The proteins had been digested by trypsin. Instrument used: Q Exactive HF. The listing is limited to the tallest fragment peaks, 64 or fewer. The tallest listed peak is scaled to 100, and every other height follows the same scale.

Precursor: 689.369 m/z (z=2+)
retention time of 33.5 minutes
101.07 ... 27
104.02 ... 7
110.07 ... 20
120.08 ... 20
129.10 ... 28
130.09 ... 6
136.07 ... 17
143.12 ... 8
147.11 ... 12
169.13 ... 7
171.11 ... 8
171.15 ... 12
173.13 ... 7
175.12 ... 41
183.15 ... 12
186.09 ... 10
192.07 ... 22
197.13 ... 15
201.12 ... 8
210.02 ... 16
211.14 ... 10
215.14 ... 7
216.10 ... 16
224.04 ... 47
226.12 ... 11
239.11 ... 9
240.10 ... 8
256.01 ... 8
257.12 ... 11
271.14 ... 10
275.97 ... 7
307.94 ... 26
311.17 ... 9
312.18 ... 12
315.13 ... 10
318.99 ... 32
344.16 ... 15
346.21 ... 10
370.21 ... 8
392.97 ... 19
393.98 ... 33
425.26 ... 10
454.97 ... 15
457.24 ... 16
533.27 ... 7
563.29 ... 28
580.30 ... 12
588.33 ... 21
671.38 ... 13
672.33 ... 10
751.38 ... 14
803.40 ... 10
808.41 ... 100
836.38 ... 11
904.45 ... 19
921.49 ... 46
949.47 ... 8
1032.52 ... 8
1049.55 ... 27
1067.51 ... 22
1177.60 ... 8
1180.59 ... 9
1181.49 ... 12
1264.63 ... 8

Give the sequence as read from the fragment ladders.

The precursor sits at m/z 689.369 with charge 2+, so the neutral mass is 1376.723 Da.

y series, C-terminal end first, starting from the mass of water plus a proton (19.018):
y1 175.12: +156.10 = R
y2 312.18: +137.06 = H
y3 425.26: +113.08 = L/I
y4 588.33: +163.07 = Y
y5 751.38: +163.05 = Y
y6 808.41: +57.03 = G
y7 921.49: +113.08 = L/I
y8 1049.55: +128.06 = Q
y9 1177.60: +128.05 = Q
y10 1264.63: +87.03 = S
Last y ion to MH+: 113.10 = L/I

b series, N-terminal residue first, counted from a proton (1.007):
b2 201.12: +200.11 = tentatively L/I + S, or T + V, order unknown
b4 457.24: +256.12 = a mass that would fit Q + Q

Match = ISQQIGYYLHR, mass (calc.) = 1376.720 Da. Telling L from I takes more than these masses.

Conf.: 99%
Peak identities: 175.12 y1 | 312.18 y2 | 425.26 y3 | 588.33 y4 | 751.38 y5 | 808.41 y6 | 921.49 y7 | 1049.55 y8 | 1177.60 y9 | 1264.63 y10 | 201.12 b2 | 457.24 b4 | 1032.52 y8-NH3 | 311.17 b3-H2O | 173.13 a2 | 344.16 int(SQQ) | 370.21 int(QQI) | 101.07 Q immonium | 110.07 H immonium | 136.07 Y immonium